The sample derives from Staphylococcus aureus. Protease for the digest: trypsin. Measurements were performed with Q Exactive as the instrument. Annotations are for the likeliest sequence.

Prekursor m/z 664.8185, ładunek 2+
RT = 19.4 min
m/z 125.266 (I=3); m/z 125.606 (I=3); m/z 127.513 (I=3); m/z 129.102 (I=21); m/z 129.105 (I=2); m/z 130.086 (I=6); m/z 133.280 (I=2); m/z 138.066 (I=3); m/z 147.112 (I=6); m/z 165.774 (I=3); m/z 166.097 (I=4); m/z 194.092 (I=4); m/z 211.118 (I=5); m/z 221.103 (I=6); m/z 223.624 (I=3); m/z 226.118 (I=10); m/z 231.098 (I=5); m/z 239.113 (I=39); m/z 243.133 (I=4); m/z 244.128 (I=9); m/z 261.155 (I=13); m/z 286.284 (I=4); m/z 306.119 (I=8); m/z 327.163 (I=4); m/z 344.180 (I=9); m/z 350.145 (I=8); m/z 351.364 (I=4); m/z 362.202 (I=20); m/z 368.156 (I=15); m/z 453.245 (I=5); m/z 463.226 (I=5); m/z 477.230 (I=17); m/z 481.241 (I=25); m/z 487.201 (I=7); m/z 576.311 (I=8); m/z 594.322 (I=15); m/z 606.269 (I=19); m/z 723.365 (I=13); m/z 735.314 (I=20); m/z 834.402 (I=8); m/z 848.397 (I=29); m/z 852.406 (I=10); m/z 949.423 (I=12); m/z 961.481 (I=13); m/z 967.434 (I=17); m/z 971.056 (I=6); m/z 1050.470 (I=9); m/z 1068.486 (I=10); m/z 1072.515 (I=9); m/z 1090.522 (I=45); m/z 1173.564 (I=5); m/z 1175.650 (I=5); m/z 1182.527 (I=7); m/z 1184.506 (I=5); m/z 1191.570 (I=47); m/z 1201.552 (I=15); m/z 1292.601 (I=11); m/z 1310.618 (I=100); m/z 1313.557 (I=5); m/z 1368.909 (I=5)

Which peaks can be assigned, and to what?
147.112 is y1 +K, 261.155 is y2 +N, 362.202 is y3 +T, 477.230 is y4 +D, 606.269 is y5 +E, 735.314 is y6 +E, 848.397 is y7 +I, 961.481 is y8 +I, 1090.522 is y9 +E, 1191.570 is y10 +T, 239.113 is b2 +HT, 368.156 is b3 +E, 481.241 is b4 +I, 594.322 is b5 +I, 723.365 is b6 +E, 852.406 is b7 +E, 967.434 is b8 +D, 1068.486 is b9 +T, 1182.527 is b10 +N, 129.102 is y1-H2O, 130.086 is y1-NH3, 244.128 is y2-NH3, 1072.515 is y9-H2O, 1173.564 is y10-H2O, 221.103 is b2-H2O, 350.145 is b3-H2O, 463.226 is b4-H2O, 576.311 is b5-H2O, 834.402 is b7-H2O, 949.423 is b8-H2O, 1050.470 is b9-H2O, 211.118 is a2, 453.245 is a4, 231.098 is TE internal, 243.133 is EI internal, 344.180 is TEI internal, 487.201 is IEED internal

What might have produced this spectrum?
HTEIIEEDTNK
Confidence: 99%

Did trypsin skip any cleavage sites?
Zero missed sites.

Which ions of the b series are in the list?
b2, b3, b4, b5, b6, b7, b8, b9 and b10.

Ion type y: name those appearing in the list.
y1, y2, y3, y4, y5, y6, y7, y8, y9 and y10.

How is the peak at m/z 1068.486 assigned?
m/z 1068.486: b9, the first 9 residues (HTEIIEEDT), charge 1+.